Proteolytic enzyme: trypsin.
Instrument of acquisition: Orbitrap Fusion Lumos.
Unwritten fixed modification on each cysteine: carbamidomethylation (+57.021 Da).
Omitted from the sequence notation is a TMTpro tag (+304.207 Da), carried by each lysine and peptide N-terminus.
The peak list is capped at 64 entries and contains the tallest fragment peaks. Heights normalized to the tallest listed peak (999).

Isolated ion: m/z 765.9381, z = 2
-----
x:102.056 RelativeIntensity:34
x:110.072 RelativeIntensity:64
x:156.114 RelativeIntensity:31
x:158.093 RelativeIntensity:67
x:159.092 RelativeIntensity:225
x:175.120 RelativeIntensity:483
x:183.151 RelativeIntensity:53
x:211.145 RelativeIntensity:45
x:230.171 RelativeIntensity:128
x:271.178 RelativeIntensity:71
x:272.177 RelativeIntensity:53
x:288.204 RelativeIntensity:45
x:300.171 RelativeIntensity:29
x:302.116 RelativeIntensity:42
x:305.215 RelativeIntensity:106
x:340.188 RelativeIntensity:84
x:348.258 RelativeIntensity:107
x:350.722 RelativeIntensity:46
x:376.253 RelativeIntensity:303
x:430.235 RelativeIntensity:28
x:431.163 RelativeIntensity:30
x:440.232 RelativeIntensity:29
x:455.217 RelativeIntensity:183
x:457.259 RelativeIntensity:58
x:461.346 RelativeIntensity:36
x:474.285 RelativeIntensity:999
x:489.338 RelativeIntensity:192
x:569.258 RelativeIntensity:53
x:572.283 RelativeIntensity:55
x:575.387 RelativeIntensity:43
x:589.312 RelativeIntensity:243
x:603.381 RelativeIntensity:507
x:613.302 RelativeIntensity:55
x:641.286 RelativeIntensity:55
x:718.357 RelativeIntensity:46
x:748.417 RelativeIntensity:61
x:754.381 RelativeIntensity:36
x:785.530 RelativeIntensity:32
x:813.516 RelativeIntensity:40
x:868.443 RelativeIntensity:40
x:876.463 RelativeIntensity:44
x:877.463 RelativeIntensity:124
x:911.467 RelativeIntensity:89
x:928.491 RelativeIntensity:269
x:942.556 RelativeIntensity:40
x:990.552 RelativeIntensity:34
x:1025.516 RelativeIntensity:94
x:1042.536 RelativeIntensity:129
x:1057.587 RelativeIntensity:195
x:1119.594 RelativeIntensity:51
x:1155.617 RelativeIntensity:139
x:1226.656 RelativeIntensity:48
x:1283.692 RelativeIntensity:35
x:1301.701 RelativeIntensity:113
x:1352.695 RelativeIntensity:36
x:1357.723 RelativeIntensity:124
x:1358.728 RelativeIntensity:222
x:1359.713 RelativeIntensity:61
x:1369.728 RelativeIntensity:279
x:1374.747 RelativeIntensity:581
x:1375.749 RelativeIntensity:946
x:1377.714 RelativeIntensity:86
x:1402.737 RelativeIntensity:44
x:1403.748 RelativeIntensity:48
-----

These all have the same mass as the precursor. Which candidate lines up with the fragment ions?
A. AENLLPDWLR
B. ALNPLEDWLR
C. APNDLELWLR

Best fit: B

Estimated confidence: confident
Peak identities:
175.120  y1
288.204  y2
474.285  y3
589.312  y4
718.357  y5
928.491  y7
1042.536  y8
1155.617  y9
376.253  b1
489.338  b2
603.381  b3
813.516  b5
942.556  b6
1057.587  b7
158.093  y1-NH3
271.178  y2-NH3
457.259  y3-NH3
572.283  y4-NH3
911.467  y7-NH3
1025.516  y8-NH3
348.258  a1
461.346  a2
575.387  a3
183.151  int. PL-CO
211.145  int. PL
272.177  int. WL-CO
300.171  int. WL
302.116  int. DW
340.188  int. PLE
455.217  int. PLED
754.381  int. PLEDWL
102.056  imm. E
159.092  imm. W
305.215  intact tag